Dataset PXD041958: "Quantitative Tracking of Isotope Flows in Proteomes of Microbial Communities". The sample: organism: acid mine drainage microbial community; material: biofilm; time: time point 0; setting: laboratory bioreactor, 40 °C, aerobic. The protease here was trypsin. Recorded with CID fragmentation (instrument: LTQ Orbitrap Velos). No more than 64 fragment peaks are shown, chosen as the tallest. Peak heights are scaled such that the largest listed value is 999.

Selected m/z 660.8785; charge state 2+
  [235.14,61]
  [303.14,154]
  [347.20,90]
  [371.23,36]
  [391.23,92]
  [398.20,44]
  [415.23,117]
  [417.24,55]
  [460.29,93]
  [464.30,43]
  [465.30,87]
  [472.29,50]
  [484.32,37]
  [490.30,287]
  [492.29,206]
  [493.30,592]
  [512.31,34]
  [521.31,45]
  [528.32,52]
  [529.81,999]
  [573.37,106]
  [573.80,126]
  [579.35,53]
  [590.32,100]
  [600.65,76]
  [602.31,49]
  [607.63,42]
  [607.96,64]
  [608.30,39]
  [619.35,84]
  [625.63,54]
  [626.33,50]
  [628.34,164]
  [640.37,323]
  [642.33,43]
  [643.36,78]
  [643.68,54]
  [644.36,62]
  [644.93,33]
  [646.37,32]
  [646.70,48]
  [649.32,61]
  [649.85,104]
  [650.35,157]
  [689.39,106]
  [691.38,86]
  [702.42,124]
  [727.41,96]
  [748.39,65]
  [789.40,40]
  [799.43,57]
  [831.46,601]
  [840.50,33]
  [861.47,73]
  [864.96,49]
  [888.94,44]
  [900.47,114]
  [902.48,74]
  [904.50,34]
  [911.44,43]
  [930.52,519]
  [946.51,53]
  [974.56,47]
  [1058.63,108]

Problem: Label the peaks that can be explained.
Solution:
y3 +TAR	347.20
y4 +L	460.29
y5 +I	573.37
y6 +E	702.42
y7 +Q[+0.9840]	831.46
y8 +V	930.52
y9 +K	1058.63
y9 2+	529.81
y10 2+ +V	579.35
b3 +YVK	391.23
b4 +V	490.30
b5 +Q[+0.9840]	619.35
b6 +E	748.39
b7 +I	861.47
b8 +L	974.56
b4-H2O	472.29
b5-NH3	602.31
a2	235.14

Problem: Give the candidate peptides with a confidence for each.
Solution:
* YVKVQ[+0.9840]EILTAR [99%]